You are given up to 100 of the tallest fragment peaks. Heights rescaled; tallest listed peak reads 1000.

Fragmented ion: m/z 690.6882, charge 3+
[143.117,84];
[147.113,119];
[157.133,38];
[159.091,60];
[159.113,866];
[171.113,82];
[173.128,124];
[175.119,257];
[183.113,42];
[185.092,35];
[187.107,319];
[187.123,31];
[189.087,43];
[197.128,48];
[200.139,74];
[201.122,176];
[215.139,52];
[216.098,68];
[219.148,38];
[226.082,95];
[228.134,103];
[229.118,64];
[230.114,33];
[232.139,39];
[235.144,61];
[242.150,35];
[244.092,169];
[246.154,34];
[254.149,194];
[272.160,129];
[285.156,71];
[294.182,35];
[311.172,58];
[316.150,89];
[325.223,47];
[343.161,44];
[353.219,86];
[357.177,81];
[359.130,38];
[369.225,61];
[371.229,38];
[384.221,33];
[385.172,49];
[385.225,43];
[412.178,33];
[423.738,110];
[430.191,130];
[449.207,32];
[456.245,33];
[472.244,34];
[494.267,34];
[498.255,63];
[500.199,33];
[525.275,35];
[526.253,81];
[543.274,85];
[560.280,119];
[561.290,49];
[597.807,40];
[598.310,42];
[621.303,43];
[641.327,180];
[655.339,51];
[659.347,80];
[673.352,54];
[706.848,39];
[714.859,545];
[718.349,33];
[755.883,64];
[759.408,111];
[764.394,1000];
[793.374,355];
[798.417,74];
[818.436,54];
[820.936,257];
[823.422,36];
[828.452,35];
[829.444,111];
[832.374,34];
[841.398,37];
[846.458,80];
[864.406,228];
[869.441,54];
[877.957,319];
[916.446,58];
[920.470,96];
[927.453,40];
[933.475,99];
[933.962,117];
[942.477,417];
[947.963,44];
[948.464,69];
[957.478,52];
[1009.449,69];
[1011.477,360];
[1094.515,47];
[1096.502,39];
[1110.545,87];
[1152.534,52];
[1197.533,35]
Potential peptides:
* SVENIVFSSFNPPPSHRR (prob. 0.99)
Mods: none; Monoisotopic mass: 2069.0443 Da; Error: -0.7 ppm; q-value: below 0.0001; Observed mass: 2069.043 Da; Residues the ladder does not order: S1-V2, S9-F10, P12-R17
Interpreted peaks:
159.113: a(2)
175.119: y(1)
185.092: PS internal
187.107: b(2)
200.139: NI-CO internal
201.122: VE-CO internal
216.098: EN-CO internal
226.082: EN-H2O internal
228.134: NI internal
229.118: VE internal
244.092: EN internal
316.150: b(3)
343.161: VEN internal
357.177: ENI internal
412.178: b(4)-H2O
423.738: y(7)(2+)
430.191: b(4)
456.245: VENI internal
472.244: y(8)-NH3(2+)
526.253: b(5)-NH3
543.274: b(5)
597.807: y(10)(2+)
598.310: y(10)(2+)+i
641.327: y(11)(2+)
714.859: y(12)(2+)
755.883: y(13)-NH3(2+)
764.394: y(13)(2+)
820.936: y(14)(2+)
828.452: y(7)-H2O
829.444: y(7)-NH3
869.441: y(15)-NH3(2+)
877.957: y(15)(2+)
933.475: y(16)-H2O(2+)
933.962: y(16)-NH3(2+)
942.477: y(16)(2+)
948.464: b(17)(2+)
1110.545: b(10)

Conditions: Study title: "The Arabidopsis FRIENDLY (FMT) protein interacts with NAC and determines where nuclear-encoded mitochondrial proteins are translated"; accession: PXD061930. Sample: Arabidopsis thaliana. Experimental condition: material: seedlings; time: 8 days growth, 6 h biotin labelling; medium: liquid medium; extract: streptavidin-purified biotinylated proteins, on-bead trypsin digest. Cleaved with trypsin. The spectra were recorded on Q Exactive Plus.